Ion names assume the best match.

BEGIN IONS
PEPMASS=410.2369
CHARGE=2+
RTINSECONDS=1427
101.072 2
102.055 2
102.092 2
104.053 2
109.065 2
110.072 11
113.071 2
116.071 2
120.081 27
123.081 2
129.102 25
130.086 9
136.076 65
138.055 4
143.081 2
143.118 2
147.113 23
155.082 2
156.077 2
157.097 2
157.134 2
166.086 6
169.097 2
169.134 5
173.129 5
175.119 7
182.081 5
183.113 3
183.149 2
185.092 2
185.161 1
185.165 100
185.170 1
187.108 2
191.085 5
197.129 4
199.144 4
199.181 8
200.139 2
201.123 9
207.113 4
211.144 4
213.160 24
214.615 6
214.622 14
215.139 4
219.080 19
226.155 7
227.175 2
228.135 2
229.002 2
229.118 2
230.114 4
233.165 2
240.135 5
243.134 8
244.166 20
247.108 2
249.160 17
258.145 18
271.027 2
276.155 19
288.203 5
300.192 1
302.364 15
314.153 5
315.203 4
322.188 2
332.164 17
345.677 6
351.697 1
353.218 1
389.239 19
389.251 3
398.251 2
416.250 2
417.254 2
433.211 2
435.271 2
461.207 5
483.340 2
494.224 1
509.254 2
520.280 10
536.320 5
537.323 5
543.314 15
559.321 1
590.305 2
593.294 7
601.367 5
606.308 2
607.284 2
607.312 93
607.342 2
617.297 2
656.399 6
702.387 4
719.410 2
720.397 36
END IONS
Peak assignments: y1 at 147.11; y2 at 276.16; y3 at 389.24; y4 at 520.28; y5 at 607.31; y6 at 720.40; b2 at 213.16; b3 at 300.19; y1-H2O at 129.10; y1-NH3 at 130.09; y2-H2O at 258.15; y6-H2O at 702.39; y6-H2O^2+ at 351.70; a2 at 185.17; int(LS-CO) at 173.13; int(LS-H2O) at 183.11; int(SM-CO) at 191.09; int(LS) at 201.12; int(LE-CO) at 215.14; int(SM) at 219.08; int(LE) at 243.13; int(LSM-H2O) at 314.15; int(LSM) at 332.16; int(SMLE) at 461.21; imm(E) at 102.06; imm(M) at 104.05
Proposed sequence: VLSMLEK
P(correct): 0.99
Also possible: none in contention
Modified residues: none; Theoretical neutral mass: 818.4572 Da; Error: +2.5 ppm; Matched intensity: 55%; Cleavages seen: 6 of 6; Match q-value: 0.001; Neutral mass: 818.459 Da

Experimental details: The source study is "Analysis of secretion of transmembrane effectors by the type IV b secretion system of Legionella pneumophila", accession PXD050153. Sample: Legionella pneumophila. The digest was prepared with trypsin. The instrument was Q Exactive, and the fragmentation method was HCD.